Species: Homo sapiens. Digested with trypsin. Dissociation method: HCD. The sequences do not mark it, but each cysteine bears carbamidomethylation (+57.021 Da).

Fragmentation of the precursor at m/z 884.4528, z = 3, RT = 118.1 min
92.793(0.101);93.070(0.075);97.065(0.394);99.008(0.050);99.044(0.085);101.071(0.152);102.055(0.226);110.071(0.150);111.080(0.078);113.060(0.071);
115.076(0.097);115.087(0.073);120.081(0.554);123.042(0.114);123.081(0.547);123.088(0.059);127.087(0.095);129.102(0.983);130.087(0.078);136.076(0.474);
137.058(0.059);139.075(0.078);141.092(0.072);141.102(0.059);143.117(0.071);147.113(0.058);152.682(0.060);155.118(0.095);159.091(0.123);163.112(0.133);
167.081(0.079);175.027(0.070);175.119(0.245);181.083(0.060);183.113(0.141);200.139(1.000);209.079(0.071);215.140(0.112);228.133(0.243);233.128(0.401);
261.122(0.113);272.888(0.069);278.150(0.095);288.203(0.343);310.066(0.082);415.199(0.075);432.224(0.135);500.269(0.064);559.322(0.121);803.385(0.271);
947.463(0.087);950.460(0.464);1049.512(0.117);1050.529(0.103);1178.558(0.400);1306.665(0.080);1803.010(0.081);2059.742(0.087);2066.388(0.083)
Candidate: [+43.0058]-NLPYKVTQDELKEVFEDAAEIR selected as M+1
Match probability: 90%
Theoretical neutral mass: 2649.3286 Da; Intensity explained: 33%; Bond coverage: 8 of 21; From protein: Nucleolin (NCL, P19338); Observed mass: 2650.337 Da (M+1 peak)
Labelled peaks:
120.081: immonium F
136.076: immonium Y
950.460: y8
1178.558: y10
288.203: y2
803.385: y7
175.119: y1
102.055: immonium E
101.071: immonium Q
559.322: y5
1049.512: y9
1306.665: y11
500.269: int ELKE